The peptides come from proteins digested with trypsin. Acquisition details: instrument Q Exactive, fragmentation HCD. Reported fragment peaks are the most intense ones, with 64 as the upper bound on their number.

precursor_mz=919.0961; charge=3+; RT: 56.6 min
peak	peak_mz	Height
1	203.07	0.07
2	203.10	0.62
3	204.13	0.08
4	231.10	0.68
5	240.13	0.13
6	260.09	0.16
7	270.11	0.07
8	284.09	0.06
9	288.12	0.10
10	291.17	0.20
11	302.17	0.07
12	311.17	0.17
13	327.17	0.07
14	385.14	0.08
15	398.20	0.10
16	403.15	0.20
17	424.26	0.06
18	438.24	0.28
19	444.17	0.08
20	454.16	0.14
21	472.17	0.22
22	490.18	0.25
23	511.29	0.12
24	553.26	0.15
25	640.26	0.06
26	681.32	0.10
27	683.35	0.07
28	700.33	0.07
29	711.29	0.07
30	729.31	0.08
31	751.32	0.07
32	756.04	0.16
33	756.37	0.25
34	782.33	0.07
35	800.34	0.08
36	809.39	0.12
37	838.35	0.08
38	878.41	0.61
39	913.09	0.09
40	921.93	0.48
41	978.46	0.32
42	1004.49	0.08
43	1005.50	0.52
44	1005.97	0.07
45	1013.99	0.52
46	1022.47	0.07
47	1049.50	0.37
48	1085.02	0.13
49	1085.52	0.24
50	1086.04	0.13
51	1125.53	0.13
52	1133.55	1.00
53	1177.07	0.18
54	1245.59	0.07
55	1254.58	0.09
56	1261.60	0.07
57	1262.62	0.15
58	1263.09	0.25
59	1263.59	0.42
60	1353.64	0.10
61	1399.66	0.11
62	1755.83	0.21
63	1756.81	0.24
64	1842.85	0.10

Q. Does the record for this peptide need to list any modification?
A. No, nothing to report.

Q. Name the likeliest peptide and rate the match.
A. TEGDSPAAALSPQMHQEPVQQDFSGK
Reliability: 0.99

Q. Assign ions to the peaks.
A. 203.07 is internal DS; 203.10 is a2; 204.13 is y2; 231.10 is b2; 240.13 is internal PAA; 260.09 is internal GDS; 270.11 is b3-H2O; 288.12 is b3; 291.17 is y3; 311.17 is internal PAAA; 327.17 is internal SPAA; 385.14 is b4-H2O; 403.15 is b4; 424.26 is internal PAAAL; 438.24 is y4; 472.17 is b5-H2O; 490.18 is b5; 511.29 is internal PAAALS; 553.26 is y5; 640.26 is b7-H2O; 681.32 is y6; 700.33 is y12 2+; 711.29 is b8-H2O; 729.31 is b8; 751.32 is internal PQMHQE; 782.33 is b9-H2O; 800.34 is b9; 878.41 is y15 2+; 913.09 is parent-H2O 3+; 921.93 is y16 2+; 978.46 is y17 2+; 1005.50 is y9; 1013.99 is y18 2+; 1049.50 is y19 2+; 1085.02 is y20 2+; 1085.52 is y20 2+ 13C; 1133.55 is y21 2+; 1177.07 is y22 2+; 1254.58 is y24-NH3 2+; 1263.09 is y24 2+; 1263.59 is y24 2+ 13C; 1399.66 is y12; 1755.83 is y15; 1842.85 is y16

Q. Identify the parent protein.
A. Ankyrin-2 (Ank2, Q8C8R3), residues 3682 to 3707.

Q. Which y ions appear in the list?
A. y2, y3, y4, y5, y6, y9, y12, y15, y16, y17, y18, y19, y20, y21, y22 and y24.

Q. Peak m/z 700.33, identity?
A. Assignment for m/z 700.33: y12 2+, i.e. the last 12 residues (HQEPVQQDFSGK), charge 2+.

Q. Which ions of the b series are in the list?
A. b2, b3, b4, b5, b8 and b9.